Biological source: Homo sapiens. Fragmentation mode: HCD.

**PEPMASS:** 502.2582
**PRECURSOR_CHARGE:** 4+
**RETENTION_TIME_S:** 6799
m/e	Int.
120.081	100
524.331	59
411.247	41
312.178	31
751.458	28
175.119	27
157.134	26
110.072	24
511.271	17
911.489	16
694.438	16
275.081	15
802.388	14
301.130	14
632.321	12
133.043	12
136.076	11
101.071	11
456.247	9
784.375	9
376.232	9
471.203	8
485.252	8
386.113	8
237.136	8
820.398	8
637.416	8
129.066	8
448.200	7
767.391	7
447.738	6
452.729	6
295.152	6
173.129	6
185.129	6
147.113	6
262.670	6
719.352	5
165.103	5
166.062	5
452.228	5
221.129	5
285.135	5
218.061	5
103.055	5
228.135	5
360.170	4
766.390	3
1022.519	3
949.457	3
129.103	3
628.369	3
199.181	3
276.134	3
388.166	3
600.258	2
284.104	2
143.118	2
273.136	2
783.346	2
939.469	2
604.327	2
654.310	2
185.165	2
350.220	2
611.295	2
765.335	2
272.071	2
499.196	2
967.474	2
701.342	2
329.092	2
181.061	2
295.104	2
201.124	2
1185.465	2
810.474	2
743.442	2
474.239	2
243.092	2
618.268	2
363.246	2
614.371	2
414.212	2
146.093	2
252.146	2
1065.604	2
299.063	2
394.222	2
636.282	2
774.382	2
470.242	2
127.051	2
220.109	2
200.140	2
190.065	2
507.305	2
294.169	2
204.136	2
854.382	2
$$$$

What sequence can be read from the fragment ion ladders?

The 4+ precursor at m/z 502.2582 corresponds to a neutral mass of 2005.004 Da.

With water plus a proton (19.018) as the starting point, the y ladder from the C-terminus reads:
y1 175.119: +156.101 = R
y2 312.178: +137.059 = H
y3 411.247: +99.069 = V
y4 524.331: +113.084 = L/I
y5 637.416: +113.085 = L/I
y6 694.438: +57.022 = G
y7 751.458: +57.020 = G
y8 911.489: +160.031 = C(+57.02)
Whole peptide (MH+) minus the last y ion: 1094.52 = a gap of unknown composition

b ladder, starting at 1.007 for a proton, read from the N-terminus:
b2 185.129: +184.122 = a mass that would fit A + L/I
b4 485.252: +300.123 = a mass that would fit H + Y, or N + W
b5 632.321: +147.069 = F
b6 719.352: +87.031 = S
b7 820.398: +101.046 = T
b8 967.474: +147.076 = F

Across the two ladders, b 967.474 to the complement of y 911.489: 128.06 = Q

These singly charged ions give only part of the sequence: <184.122><300.123>FSTFQC[+57.0215]GGLLVHR. Any L could be I.

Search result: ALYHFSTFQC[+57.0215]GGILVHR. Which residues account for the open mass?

184.122 Da is AL, whose residues add up to 184.121.
300.123 Da is YH, whose residues add up to 300.122.
Calculated mass 2004.999 Da; observed 2005.004 Da.

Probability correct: 0.99
Peak annotations: Imm-F (120.08); y4 (524.33); y3 (411.25); y2 (312.18); y7 (751.46); y1 (175.12); a2 (157.13); Imm-H (110.07); y8 (911.49); y6 (694.44); internal C[+57.0215]GG (275.08); b7-H2O (802.39); internal YH (301.13); b5 (632.32); Imm-C(cam) (133.04); Imm-Y (136.08); Imm-Q (101.07); y8++ (456.25); y7++ (376.23); b4 (485.25); internal VH (237.14); b7 (820.40); y5 (637.42); internal YHF (448.20); y8-NH3++ (447.74); y2-NH3 (295.15); b2 (185.13); y4++ (262.67); b6 (719.35); internal HF (285.14); internal C[+57.0215]G (218.06); internal GGI (228.14); y9-NH3 (1022.52); b8-H2O (949.46); internal FQ (276.13); internal C[+57.0215]GGI (388.17); internal YH-CO (273.14); a8 (939.47); a5 (604.33); internal LVH (350.22); b8 (967.47); b6-H2O (701.34); internal LYH (414.21); y3-NH3 (394.22); internal C[+57.0215]G-CO (190.07); y4-NH3 (507.31); y2-H2O (294.17)